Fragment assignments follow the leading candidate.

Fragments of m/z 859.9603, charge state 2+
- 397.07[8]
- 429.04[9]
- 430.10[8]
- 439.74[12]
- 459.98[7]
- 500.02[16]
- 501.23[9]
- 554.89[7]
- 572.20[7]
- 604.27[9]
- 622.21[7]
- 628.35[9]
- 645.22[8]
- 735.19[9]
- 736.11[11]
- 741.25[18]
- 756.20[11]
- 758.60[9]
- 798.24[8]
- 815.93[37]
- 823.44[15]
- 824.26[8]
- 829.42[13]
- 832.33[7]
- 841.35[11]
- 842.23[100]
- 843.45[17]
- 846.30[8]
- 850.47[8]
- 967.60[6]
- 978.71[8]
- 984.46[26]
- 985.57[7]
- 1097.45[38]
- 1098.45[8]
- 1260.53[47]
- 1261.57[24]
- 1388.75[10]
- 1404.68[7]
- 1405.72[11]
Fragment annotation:
y4	429.04
y5	500.02
y6	628.35
y7	741.25
y9	984.46
y10	1097.45
y11	1260.53
y12	1388.75
b5	622.21
b6	735.19
b12	1404.68
b5-H2O	604.27
b7-NH3	832.33
y9 M+1	985.57
y10 M+1	1098.45
y11 M+1	1261.57
Top hit: TTQKYINELQANPAK, 0.99
Precursor error: +3.6 ppm | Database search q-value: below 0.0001 | Precursor neutral mass: 1717.906 Da

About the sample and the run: The sample material stems from Escherichia coli. Experimental condition: material: cells. Protease: trypsin. Spectra were recorded on LTQ Orbitrap Elite using CID fragmentation. Low-resolution MS/MS; allow 0.5 m/z on fragment masses.